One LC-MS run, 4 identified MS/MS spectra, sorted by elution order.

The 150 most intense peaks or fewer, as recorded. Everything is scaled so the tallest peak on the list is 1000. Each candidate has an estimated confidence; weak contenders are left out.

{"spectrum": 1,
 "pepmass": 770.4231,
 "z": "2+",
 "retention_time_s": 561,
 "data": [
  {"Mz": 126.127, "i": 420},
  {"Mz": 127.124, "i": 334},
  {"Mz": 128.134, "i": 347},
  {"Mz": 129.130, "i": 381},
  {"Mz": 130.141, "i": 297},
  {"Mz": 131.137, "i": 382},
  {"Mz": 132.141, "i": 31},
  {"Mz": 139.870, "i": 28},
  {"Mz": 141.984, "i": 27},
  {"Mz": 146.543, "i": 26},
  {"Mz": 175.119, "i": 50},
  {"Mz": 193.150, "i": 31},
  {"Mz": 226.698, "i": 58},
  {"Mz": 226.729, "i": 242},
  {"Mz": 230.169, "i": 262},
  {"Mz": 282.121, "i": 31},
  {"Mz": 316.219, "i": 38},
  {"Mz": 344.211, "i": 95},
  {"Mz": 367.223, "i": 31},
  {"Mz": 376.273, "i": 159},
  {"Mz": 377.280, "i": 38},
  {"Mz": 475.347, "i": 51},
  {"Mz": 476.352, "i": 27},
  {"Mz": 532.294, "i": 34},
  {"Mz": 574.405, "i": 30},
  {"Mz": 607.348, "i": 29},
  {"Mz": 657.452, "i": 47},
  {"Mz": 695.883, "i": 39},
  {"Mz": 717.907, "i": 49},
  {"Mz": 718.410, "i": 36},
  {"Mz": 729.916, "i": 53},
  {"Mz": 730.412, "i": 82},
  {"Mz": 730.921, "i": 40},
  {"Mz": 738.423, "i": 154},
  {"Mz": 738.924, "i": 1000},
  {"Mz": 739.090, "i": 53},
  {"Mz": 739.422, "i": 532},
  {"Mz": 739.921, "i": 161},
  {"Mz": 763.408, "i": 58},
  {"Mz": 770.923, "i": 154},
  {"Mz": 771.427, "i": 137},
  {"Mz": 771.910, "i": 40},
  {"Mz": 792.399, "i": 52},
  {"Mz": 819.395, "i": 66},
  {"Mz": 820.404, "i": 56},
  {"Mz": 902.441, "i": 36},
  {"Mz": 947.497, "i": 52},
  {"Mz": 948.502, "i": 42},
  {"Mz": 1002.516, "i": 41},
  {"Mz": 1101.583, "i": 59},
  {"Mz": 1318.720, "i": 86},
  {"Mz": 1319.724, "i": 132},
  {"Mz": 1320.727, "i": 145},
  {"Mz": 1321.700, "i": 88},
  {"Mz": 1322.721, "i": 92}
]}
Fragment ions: 376.273 -> y1 +K(+229.16), 475.347 -> y2 +V, 574.405 -> y3 +V, 344.211 -> b1 +(+229.16)-N, 532.294 -> b3 +ST, 819.395 -> b6 +TGE, 657.452 -> y4-64, 902.441 -> b7-64, 316.219 -> a1, 738.423 -> prec-64(2+), 230.169 -> intact tag, 126.127 -> reporter ion, 127.124 -> reporter ion, 128.134 -> reporter ion, 129.130 -> reporter ion, 130.141 -> reporter ion, 131.137 -> reporter ion, 132.141 -> reporter ion+i, 377.280 -> y1+i, 476.352 -> y2+i, 820.404 -> b6+i
Likeliest peptide: (+229.16)-NSTTGEM(+15.99)VVK(+229.16) (90%)
Intensity explained: 47%
Protein: Eukaryotic peptide chain release factor subunit 1-2 (ERF1-2, Q9LPV8)
Taxon: Arabidopsis thaliana

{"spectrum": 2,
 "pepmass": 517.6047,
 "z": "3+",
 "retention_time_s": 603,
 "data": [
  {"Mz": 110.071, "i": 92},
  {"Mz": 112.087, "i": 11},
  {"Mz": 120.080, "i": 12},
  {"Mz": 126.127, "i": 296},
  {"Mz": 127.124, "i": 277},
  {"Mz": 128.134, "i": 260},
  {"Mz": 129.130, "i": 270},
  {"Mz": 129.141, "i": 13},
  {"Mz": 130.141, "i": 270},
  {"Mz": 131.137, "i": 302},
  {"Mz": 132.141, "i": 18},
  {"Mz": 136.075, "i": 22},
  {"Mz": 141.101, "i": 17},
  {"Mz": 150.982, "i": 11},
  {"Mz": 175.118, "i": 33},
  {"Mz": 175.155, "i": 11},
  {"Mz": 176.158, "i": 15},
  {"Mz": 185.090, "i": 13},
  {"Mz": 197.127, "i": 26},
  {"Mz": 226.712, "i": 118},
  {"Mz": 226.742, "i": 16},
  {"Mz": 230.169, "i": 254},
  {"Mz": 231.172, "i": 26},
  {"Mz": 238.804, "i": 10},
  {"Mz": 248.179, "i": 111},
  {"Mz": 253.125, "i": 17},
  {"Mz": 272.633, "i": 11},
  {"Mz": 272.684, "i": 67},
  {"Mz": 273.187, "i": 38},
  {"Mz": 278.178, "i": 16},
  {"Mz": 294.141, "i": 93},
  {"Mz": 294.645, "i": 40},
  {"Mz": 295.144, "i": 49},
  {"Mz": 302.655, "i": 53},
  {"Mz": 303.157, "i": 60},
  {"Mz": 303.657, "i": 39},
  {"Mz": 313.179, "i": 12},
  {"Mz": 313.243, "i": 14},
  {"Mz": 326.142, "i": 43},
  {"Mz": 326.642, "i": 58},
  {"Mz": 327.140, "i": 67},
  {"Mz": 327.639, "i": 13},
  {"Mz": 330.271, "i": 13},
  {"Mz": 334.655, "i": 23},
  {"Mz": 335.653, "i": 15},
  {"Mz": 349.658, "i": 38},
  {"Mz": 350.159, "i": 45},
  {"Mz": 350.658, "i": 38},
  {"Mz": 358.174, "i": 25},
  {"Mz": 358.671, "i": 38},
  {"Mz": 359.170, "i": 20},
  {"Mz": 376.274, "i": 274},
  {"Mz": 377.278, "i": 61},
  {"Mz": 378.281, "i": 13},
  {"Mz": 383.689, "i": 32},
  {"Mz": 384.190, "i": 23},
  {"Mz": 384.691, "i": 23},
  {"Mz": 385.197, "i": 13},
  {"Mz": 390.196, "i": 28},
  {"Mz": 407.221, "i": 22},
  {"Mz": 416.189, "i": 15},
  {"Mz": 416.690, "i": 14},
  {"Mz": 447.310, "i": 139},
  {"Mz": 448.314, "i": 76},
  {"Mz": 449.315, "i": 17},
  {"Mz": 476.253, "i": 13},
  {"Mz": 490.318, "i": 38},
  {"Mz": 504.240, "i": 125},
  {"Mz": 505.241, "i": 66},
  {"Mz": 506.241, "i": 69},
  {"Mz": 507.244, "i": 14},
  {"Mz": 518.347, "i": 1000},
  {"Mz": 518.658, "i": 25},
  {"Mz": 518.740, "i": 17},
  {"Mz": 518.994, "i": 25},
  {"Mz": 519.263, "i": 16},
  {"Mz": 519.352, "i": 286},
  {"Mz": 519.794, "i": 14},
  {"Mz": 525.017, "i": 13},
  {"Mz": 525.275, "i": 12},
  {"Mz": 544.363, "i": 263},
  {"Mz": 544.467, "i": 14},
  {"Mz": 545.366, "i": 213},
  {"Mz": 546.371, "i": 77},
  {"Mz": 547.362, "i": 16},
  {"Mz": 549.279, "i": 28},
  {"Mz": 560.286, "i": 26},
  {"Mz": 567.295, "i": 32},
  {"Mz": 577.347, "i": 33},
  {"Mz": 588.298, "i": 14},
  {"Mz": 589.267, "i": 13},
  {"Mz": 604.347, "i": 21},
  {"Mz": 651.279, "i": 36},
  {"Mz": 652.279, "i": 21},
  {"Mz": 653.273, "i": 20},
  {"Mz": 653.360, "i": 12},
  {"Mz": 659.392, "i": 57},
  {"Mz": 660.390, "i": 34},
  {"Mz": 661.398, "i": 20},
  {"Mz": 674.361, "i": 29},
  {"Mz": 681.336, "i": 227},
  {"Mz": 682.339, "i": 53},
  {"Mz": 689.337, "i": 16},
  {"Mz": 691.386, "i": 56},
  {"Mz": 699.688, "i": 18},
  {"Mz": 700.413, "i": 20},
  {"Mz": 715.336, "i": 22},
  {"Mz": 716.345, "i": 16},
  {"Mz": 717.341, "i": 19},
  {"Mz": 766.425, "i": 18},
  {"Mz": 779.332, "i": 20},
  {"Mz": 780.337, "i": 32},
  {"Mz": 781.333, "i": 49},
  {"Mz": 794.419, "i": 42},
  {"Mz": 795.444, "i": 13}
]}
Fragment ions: 376.274 -> y1 +K(+229.16), 447.310 -> y2 +A, 544.363 -> y3 +P, 272.684 -> y3(2+), 659.392 -> y4 +D, 390.196 -> b1 +(+229.16)-C(+57.02), 504.240 -> b2 +N, 651.279 -> b3 +M(+15.99), 779.332 -> b4 +Q, 715.336 -> b4-64, 230.169 -> intact tag, 126.127 -> reporter ion, 127.124 -> reporter ion, 128.134 -> reporter ion, 129.130 -> reporter ion, 129.141 -> reporter ion, 130.141 -> reporter ion, 131.137 -> reporter ion, 132.141 -> reporter ion+i, 231.172 -> intact tag+i, 273.187 -> y3(2+)+i, 377.278 -> y1+i, 378.281 -> y1+2i, 448.314 -> y2+i, 449.315 -> y2+2i, 505.241 -> b2+i, 652.279 -> b3+i, 660.390 -> y4+i, 661.398 -> y4+2i, 716.345 -> b4-64+i
Likeliest peptide: (+229.16)-C(+57.02)NM(+15.99)QIDPAK(+229.16) (99%)
Intensity explained: 45%
Protein: Mitochondrial phosphate carrier protein 3, mitochondrial (MPT3, Q9FMU6)
Taxon: Arabidopsis thaliana

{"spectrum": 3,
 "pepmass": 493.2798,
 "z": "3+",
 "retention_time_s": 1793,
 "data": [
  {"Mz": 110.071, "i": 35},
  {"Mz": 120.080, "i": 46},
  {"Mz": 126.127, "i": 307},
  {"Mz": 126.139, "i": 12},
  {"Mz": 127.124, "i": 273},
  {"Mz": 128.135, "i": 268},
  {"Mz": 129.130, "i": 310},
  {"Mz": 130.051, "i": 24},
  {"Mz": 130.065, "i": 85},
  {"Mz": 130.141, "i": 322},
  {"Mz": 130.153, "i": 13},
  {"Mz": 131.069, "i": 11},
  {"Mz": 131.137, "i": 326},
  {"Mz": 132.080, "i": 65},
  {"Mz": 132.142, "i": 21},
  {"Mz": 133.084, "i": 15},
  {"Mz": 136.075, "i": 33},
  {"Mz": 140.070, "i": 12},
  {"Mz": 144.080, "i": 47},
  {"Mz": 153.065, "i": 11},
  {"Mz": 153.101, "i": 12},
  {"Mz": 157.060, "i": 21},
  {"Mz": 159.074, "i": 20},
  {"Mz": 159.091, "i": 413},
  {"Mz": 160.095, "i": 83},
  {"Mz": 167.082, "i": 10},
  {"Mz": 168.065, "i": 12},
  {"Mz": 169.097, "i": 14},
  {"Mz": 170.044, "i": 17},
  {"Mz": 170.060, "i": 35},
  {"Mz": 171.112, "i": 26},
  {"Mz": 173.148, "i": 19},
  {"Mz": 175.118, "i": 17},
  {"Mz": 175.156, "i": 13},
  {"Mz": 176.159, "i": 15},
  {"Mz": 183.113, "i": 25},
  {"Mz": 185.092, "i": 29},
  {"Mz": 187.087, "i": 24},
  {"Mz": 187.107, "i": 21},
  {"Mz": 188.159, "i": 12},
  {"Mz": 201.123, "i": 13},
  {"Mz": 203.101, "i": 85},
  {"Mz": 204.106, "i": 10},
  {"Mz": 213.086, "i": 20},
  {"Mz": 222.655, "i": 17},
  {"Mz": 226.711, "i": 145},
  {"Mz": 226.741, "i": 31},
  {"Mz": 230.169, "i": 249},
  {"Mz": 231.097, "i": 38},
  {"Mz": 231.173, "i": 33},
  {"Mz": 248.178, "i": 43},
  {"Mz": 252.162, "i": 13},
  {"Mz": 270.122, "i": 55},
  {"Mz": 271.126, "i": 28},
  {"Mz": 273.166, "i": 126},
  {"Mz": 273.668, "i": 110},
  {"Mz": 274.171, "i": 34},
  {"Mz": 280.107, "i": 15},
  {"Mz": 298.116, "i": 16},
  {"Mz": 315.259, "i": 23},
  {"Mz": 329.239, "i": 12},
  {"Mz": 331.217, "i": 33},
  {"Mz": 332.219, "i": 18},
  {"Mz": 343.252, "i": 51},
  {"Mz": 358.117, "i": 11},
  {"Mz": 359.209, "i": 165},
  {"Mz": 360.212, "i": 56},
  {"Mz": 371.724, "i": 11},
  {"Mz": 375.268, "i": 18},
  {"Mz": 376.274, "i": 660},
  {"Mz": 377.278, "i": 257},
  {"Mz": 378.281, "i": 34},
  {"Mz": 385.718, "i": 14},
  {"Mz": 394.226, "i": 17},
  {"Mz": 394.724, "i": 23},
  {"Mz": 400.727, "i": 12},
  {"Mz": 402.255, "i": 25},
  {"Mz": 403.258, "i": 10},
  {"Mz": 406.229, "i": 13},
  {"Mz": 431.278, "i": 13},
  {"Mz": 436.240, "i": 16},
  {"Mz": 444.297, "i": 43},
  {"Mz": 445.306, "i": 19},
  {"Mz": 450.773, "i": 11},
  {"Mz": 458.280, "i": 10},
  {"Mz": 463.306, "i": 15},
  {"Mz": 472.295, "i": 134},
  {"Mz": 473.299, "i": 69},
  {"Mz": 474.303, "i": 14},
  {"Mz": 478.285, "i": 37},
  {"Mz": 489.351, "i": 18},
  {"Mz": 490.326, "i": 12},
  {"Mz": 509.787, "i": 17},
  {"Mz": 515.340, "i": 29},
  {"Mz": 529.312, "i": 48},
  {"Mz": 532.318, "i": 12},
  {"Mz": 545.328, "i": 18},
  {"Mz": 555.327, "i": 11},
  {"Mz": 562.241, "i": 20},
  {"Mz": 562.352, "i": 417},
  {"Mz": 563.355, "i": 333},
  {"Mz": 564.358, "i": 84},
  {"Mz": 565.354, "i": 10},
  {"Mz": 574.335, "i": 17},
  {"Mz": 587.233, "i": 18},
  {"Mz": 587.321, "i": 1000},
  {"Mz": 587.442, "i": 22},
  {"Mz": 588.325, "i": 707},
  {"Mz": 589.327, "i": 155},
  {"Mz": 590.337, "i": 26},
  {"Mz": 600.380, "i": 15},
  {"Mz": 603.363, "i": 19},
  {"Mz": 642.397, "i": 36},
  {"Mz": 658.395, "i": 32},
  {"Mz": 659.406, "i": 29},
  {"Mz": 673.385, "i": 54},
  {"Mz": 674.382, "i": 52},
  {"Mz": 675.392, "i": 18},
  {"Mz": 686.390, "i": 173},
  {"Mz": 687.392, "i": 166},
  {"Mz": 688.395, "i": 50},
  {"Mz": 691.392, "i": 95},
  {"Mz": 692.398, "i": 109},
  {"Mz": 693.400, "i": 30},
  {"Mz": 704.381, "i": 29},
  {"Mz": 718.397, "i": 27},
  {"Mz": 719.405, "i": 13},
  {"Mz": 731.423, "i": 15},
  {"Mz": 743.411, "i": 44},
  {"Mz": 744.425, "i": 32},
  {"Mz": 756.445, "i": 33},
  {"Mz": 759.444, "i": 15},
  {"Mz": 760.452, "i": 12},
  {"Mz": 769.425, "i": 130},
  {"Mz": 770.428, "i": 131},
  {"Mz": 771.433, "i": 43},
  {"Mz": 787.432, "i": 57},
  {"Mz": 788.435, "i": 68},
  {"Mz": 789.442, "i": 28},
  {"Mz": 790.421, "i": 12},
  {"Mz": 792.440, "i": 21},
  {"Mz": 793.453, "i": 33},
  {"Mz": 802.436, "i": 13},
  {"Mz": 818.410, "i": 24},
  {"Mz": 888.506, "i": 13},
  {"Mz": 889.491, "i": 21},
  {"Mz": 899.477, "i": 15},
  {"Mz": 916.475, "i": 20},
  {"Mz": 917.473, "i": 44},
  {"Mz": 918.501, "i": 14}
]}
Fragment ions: 376.274 -> y1 +K(+229.16), 562.352 -> y2 +W, 691.392 -> y3 +E, 792.440 -> y4 +T, 359.209 -> b1 +(+229.16)-E, 472.295 -> b2 +I, 587.321 -> b3 +D, 686.390 -> b4 +V, 787.432 -> b5 +T, 916.475 -> b6 +E, 545.328 -> y2-17, 273.166 -> y2-17(2+), 673.385 -> y3-18, 769.425 -> b5-18, 331.217 -> a1, 444.297 -> a2, 658.395 -> a4, 759.444 -> a5, 183.113 -> internal VT-18, 201.123 -> internal VT, 203.101 -> internal TE-28, 213.086 -> internal TE-18, 231.097 -> internal TE, 159.091 -> W immonium, 230.169 -> intact tag, 126.127 -> reporter ion, 127.124 -> reporter ion, 128.135 -> reporter ion, 129.130 -> reporter ion, 130.141 -> reporter ion, 131.137 -> reporter ion, 132.142 -> reporter ion+i, 160.095 -> W immonium+i, 204.106 -> internal TE-28+i, 231.173 -> intact tag+i, 360.212 -> b1+i, 377.278 -> y1+i, 378.281 -> y1+2i, 445.306 -> a2+i, 473.299 -> b2+i, 474.303 -> b2+2i, 588.325 -> b3+i, 589.327 -> b3+2i, 590.337 -> b3+3i, 760.452 -> a5+i
Likeliest peptide: (+229.16)-EIDVTEWK(+229.16) (99%)
Intensity explained: 68%

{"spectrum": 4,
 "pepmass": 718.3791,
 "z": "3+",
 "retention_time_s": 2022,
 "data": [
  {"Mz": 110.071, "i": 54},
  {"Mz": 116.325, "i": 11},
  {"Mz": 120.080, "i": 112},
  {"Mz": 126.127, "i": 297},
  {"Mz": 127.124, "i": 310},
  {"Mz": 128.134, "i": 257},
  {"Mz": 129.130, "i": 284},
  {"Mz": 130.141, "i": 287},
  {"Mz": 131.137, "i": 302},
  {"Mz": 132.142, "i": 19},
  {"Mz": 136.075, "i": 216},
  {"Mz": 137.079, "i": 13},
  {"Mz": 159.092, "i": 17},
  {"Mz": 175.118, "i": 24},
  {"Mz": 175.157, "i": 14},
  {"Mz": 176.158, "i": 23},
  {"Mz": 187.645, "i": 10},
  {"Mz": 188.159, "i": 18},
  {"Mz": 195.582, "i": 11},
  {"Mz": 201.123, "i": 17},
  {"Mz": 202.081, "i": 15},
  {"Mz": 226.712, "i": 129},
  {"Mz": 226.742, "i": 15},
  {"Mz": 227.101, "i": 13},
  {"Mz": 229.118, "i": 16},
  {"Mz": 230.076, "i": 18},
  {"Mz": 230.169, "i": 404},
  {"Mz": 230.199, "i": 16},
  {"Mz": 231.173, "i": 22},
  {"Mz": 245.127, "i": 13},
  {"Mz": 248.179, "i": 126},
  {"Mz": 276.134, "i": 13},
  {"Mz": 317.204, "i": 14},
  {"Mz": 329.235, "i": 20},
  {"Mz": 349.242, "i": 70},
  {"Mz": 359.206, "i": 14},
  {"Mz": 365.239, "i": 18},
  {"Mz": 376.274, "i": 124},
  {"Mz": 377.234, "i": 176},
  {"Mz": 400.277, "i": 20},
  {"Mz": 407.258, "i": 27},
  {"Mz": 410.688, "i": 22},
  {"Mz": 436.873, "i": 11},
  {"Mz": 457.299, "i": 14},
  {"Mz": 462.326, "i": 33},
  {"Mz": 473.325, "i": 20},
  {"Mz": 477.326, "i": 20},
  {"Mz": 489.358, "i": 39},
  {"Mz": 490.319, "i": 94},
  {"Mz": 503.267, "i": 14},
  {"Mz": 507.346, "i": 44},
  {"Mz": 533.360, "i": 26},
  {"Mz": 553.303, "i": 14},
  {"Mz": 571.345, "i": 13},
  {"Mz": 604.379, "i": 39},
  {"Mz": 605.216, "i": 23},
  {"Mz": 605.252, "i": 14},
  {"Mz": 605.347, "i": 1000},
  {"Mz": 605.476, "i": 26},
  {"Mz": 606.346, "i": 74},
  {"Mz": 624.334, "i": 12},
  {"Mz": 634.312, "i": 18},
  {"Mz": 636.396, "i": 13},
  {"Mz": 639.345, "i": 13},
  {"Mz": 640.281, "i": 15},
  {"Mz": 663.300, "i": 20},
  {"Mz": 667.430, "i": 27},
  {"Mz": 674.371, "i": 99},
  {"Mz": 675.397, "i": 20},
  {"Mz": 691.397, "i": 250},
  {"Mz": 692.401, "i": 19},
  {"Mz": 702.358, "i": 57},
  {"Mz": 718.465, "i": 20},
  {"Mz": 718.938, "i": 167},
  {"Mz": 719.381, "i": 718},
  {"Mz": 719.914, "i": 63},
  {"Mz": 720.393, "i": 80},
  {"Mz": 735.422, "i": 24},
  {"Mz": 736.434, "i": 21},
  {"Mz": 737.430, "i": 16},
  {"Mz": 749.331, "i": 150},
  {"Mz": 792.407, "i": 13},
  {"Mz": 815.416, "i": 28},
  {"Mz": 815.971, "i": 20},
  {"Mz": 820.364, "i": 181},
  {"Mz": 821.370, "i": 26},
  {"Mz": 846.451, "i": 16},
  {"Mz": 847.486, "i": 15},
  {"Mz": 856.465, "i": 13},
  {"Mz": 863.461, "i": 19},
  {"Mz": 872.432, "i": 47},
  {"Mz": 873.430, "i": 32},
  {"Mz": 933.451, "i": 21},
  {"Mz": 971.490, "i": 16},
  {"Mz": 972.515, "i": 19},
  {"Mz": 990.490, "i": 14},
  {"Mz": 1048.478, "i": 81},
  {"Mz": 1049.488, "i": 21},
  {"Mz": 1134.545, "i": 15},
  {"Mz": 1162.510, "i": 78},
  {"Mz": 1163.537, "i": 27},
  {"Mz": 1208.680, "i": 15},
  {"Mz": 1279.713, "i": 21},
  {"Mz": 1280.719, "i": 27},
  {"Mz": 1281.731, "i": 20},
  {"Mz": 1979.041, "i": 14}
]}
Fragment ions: 376.274 -> y1 +K(+229.16), 489.358 -> y2 +I, 604.379 -> y3 +D, 735.422 -> y4 +M, 863.461 -> y5 +Q, 329.235 -> b1 +(+229.16)-V, 400.277 -> b2 +A, 457.299 -> b3 +G, 571.345 -> b4 +N, 815.416 -> b6 +ED, 872.432 -> b7 +G, 971.490 -> b8 +V, 359.206 -> y4-18(2+), 846.451 -> y5-17, 120.080 -> F immonium, 230.169 -> intact tag, 126.127 -> reporter ion, 127.124 -> reporter ion, 128.134 -> reporter ion, 129.130 -> reporter ion, 130.141 -> reporter ion, 131.137 -> reporter ion, 132.142 -> reporter ion+i, 231.173 -> intact tag+i, 736.434 -> y4+i, 737.430 -> y4+2i, 873.430 -> b7+i
Likeliest peptide: (+229.16)-VAGNEDGVTAFQMDIK(+229.16) (90%)
Intensity explained: 36%

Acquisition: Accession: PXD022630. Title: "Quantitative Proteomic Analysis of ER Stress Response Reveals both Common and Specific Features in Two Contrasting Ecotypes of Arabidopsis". Taxon: Arabidopsis thaliana. Experimental condition: material: whole seedlings. Proteins were proteolysed with trypsin. Measured on Q Exactive (HCD).